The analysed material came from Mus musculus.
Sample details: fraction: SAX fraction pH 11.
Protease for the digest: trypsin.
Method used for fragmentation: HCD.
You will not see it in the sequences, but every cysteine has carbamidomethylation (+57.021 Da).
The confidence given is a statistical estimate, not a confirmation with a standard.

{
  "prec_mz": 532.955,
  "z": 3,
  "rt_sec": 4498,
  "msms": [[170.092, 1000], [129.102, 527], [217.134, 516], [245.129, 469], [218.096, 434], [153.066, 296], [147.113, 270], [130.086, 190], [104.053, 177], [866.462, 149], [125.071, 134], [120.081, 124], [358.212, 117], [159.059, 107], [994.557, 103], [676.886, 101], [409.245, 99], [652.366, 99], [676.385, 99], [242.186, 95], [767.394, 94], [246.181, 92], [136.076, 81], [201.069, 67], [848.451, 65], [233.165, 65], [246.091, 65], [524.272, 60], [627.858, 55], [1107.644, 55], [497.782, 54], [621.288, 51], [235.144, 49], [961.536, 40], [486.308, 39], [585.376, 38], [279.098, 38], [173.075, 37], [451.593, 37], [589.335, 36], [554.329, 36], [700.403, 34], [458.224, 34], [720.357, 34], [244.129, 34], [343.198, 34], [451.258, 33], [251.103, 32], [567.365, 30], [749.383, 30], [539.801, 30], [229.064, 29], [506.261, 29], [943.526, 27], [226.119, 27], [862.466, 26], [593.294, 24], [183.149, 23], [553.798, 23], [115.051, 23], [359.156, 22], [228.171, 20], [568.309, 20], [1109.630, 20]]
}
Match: NMPFLKVDKDYVK
Confidence: high, 99%
Mods: none; Monoisotopic mass: 1595.8382 Da; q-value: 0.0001; Source protein: Sphingosine-1-phosphate lyase 1 (Sgpl1, Q8R0X7); Protein positions: 102-114; Species: Mus musculus
What each peak is:
ion	m/z
y1	147.113
y2	246.181
y3	409.245
y4	524.272
y5	652.366
y6	767.394
y7	866.462
y8	994.557
y8²⁺	497.782
y9	1107.644
y9²⁺	554.329
y10²⁺	627.858
y11²⁺	676.385
y11³⁺	451.258
b2	246.091
y1-H2O	129.102
y1-NH3	130.086
y2-H2O	228.171
y4-H2O	506.261
y6-H2O	749.383
y7-H2O	848.451
b2-NH3	229.064
a2	218.096
KVD internal	343.198
PFL internal	358.212
DKD internal	359.156
VDKD internal	458.224
PFLK internal	486.308
PFLKV internal	585.376
PFLKVD internal	700.403
Imm-M	104.053
Imm-F	120.081
Imm-Y	136.076
y11³⁺ iso1	451.593
y11²⁺ iso1	676.886